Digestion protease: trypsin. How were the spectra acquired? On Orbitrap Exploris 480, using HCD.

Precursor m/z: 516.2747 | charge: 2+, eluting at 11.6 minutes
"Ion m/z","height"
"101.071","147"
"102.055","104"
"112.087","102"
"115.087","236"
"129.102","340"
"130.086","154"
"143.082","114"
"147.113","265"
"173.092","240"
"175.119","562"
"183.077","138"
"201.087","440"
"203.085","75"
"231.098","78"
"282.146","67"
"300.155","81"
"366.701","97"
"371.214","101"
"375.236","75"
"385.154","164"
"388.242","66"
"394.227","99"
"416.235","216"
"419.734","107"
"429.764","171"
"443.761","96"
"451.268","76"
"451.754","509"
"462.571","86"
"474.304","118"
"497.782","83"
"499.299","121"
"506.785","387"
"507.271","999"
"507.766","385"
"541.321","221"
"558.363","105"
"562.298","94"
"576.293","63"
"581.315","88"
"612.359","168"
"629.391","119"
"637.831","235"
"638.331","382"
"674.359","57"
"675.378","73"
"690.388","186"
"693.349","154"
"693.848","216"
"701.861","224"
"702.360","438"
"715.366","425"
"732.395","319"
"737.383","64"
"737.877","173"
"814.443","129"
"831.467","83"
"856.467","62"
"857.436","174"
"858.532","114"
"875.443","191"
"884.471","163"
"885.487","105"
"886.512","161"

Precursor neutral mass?
1030.535 Da, where the mass equals 2 times (m/z − 1.00728).

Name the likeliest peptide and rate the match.
1. EAVCAGIGRR, probability 99%

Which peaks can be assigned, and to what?
| m/z | ion |
|---|---|
| 175.119 | y1+ +R |
| 388.242 | y3+ +GR |
| 629.391 | y6+ +AGI |
| 732.395 | y7+ +C |
| 366.701 | y7++ |
| 831.467 | y8+ +V |
| 416.235 | y8++ |
| 451.754 | y9++ +A |
| 201.087 | b2+ +EA |
| 300.155 | b3+ +V |
| 857.436 | b9+ |
| 371.214 | y3-NH3+ |
| 541.321 | y5-NH3+ |
| 612.359 | y6-NH3+ |
| 715.366 | y7-NH3+ |
| 814.443 | y8-NH3+ |
| 183.077 | b2-H2O+ |
| 282.146 | b3-H2O+ |
| 385.154 | b4-H2O+ |
| 102.055 | a1+ |
| 173.092 | a2+ |
| 507.271 | prec-H2O++ |
| 507.766 | prec-NH3++ |
| 203.085 | int. VC |
| 112.087 | immonium R-NH3 |